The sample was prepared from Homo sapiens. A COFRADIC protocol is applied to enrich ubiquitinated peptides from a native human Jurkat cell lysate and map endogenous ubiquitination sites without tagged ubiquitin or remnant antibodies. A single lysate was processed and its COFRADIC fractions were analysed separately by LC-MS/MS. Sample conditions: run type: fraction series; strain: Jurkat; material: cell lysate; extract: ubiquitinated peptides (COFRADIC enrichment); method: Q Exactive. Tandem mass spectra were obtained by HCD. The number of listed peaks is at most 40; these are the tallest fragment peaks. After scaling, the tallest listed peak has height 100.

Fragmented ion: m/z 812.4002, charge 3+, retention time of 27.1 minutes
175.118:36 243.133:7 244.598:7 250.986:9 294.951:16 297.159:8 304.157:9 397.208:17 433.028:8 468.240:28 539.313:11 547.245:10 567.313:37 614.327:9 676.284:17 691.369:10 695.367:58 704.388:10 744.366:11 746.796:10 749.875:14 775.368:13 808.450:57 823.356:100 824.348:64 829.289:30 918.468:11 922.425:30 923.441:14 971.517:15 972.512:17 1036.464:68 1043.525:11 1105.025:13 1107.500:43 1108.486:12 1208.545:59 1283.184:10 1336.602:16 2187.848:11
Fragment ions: 175.118 [y1+ +R], 304.157 [y2+ +E], 547.245 [y4+ +NE], 676.284 [y5+ +E], 823.356 [y6+ +F], 922.425 [y7+ +V], 1036.464 [y8+ +N], 1107.500 [y9+ +A], 1208.545 [y10+ +T], 1336.602 [y11+ +Q], 397.208 [b3+ +(+42.01)-PEK], 468.240 [b4+ +A], 567.313 [b5+ +V], 695.367 [b6+ +Q], 808.450 [b7+ +L], 971.517 [b8+ +Y], 614.327 [b10++ +QQ], 691.369 [b12-H2O++], 539.313 [a5+]
Interpretation: (+42.01)-PEKAVQLYQQTANVFENEER, 0.99
Modified residues: acetylation on the N-terminus; Formula: C106H163N29O37; Theoretical neutral mass: 2434.1765 Da; Matched intensity: 67%; Cleavages seen: 16 of 19; Protein: Gamma-soluble NSF attachment protein (NAPG, Q99747)